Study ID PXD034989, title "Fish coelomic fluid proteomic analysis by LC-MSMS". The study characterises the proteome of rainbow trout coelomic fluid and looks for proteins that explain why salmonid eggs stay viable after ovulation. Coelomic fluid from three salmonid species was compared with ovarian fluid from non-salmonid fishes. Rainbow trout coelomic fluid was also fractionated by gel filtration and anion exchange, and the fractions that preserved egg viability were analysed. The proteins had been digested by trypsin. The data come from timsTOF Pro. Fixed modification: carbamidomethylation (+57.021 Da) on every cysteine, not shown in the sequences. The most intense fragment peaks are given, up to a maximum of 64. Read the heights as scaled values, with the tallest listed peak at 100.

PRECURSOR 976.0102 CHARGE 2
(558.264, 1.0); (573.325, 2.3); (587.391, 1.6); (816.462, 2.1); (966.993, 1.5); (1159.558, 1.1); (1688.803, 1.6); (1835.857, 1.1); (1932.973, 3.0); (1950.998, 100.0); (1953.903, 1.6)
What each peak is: y5+ (573.325), b5+ (587.391), b7+ (816.462), parent-H2O++ (966.993), parent+ (1950.998)
Possible peptides: {"KVFLVNDIMCASPESLK": "60%"}
Observed mass: 1950.006 Da